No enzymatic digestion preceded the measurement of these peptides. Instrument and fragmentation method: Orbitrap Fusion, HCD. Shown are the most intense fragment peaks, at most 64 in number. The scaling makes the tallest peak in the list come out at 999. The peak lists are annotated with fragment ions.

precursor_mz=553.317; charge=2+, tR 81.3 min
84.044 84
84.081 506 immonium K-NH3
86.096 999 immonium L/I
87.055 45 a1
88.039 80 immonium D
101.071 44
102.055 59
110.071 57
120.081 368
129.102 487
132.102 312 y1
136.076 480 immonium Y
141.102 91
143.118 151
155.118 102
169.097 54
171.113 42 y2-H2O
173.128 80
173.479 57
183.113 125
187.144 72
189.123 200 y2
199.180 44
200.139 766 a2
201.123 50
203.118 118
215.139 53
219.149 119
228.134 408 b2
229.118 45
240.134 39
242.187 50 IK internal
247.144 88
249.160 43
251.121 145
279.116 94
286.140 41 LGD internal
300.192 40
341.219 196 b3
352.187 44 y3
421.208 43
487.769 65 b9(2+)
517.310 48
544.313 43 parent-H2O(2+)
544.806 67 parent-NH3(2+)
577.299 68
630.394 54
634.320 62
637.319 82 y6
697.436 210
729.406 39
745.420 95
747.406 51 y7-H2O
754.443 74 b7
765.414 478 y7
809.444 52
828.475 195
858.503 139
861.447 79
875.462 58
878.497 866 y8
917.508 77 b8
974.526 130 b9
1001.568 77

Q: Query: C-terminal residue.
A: Leucine or isoleucine, written L/I.

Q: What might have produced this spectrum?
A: NLIKLGDYGL
Posterior probability: 99%
Also possible: none found
Likely also present: FVIDLQTRL, charge 2, m/z 552.82; its peaks: 247.144 is b2, 517.310 is y4, 630.394 is y5, 745.420 is y6, 858.503 is y7